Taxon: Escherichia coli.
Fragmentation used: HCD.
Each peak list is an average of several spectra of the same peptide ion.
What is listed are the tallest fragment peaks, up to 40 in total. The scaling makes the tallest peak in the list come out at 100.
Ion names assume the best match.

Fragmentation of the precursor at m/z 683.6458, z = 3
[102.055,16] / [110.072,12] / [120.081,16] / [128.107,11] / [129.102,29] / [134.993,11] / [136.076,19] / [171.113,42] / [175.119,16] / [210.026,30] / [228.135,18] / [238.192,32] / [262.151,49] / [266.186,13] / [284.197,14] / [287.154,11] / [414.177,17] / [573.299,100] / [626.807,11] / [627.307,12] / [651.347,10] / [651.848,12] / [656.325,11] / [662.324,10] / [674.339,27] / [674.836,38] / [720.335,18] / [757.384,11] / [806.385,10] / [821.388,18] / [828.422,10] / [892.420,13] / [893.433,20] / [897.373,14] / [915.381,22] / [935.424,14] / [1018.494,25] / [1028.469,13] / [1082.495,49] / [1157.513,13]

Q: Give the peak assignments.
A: E immonium 102.055; H immonium 110.072; F immonium 120.081; y1 175.119; y2 262.151; y5^2 287.154; b3 414.177; y5 573.299; y6 720.335; y7-64 757.384; y7 821.388; y8-64 828.422; y8 892.420; b8-18 897.373; b8 915.381; b9 1028.469; b10 1157.513

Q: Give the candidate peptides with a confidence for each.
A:
  FEHIGDDTLEATM(ox)PVDSR (prob. 0.99)